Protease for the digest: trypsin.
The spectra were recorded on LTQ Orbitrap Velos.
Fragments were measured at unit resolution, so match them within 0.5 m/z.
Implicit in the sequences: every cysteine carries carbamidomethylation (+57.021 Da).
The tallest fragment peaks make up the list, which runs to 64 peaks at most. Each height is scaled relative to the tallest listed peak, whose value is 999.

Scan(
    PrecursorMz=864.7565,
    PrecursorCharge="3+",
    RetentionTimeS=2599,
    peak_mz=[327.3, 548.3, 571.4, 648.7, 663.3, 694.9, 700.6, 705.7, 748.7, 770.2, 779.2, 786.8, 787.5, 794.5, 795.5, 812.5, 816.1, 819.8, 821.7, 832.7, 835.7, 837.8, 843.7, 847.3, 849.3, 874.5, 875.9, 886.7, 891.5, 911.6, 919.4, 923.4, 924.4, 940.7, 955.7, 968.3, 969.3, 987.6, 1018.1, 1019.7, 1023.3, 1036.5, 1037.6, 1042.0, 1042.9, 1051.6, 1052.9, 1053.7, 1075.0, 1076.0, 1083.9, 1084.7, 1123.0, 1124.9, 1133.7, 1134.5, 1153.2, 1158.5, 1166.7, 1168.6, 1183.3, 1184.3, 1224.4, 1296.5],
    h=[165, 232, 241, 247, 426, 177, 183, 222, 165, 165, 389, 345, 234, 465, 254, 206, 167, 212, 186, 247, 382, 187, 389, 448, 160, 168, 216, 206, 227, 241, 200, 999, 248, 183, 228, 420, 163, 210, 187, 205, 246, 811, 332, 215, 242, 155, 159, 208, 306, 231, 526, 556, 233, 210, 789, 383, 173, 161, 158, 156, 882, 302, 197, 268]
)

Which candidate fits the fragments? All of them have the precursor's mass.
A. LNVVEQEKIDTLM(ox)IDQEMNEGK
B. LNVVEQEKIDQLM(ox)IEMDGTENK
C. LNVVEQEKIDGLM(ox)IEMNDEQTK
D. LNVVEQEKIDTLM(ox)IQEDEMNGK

Answer B: LNVVEQEKIDQLM(ox)IEMDGTENK. Count the b and y ions that match: 13 for A, 24 for B, 11 for C and 12 for D.

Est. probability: 0.99
Ions assigned:
* 327.3 = b3
* 548.3 = y5
* 648.7 = y11^2 or b11^2
* 663.3 = y6
* 705.7 = b12^2
* 770.2 = b13-18^2 or y13^2
* 779.2 = b13^2
* 794.5 = y7
* 795.5 = y7 13C
* 812.5 = b7
* 835.7 = b14^2
* 923.4 = y8
* 924.4 = y8 13C
* 940.7 = b8
* 955.7 = y16^2
* 1019.7 = y17^2
* 1023.3 = b17^2
* 1036.5 = y9
* 1037.6 = y9 13C
* 1051.6 = b18^2
* 1053.7 = b9
* 1083.9 = y18^2
* 1133.7 = y19^2
* 1166.7 = b20^2
* 1168.6 = b10
* 1183.3 = y20^2 or y10
* 1296.5 = y11